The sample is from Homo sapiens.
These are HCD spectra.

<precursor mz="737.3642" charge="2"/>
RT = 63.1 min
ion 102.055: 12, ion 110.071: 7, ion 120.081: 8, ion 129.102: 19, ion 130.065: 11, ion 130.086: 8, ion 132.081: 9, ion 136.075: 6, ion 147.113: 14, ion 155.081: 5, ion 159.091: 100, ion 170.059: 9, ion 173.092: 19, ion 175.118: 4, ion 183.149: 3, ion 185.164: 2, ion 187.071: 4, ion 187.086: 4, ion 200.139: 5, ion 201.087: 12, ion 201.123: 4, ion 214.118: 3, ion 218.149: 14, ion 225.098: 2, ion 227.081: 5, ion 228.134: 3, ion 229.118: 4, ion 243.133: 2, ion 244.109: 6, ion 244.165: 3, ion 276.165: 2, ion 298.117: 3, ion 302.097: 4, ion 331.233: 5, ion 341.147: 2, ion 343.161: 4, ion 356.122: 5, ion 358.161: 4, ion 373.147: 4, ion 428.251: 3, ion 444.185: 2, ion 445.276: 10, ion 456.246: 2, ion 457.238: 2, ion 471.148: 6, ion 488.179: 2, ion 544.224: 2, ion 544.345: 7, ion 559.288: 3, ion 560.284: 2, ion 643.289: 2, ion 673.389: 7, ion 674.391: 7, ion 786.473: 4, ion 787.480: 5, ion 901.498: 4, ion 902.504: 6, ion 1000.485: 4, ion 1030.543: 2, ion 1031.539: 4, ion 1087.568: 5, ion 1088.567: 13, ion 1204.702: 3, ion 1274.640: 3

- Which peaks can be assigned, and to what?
  y1 +K at 147.113 | y2 +A at 218.149 | y3 +I at 331.233 | y4 +N at 445.276 | y5 +V at 544.345 | y6 +E at 673.389 | y7 +L at 786.473 | y8 +D at 901.498 | y9 +E at 1030.543 | y10 +G at 1087.568 | b2 +AE at 201.087 | b4 +WG at 444.185 | y1-H2O at 129.102 | y1-NH3 at 130.086 | y2-H2O at 200.139 | y2-NH3 at 201.123 | y4-NH3 at 428.251 | a2 at 173.092 | int(GE) at 187.071 | int(VN) at 214.118 | int(NI) at 228.134 | int(DL) at 229.118 | int(LE) at 243.133 | int(WG) at 244.109 | int(GED) at 302.097 | int(EVN) at 343.161 | int(EDL) at 358.161 | int(EWG) at 373.147 | int(LEVN) at 456.246 | int(WGED) at 488.179 | Imm-E at 102.055 | Imm-W at 159.091

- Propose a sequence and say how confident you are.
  {"AEWGEDLEVNIAK": "99%"}

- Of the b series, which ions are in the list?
  b2 and b4.

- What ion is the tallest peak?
  Identity of m/z 159.091: Imm-W - the immonium ion of tryptophan.

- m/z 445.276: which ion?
  m/z 445.276 is identified as y4, representing the last 4 residues (NIAK), charge 1+.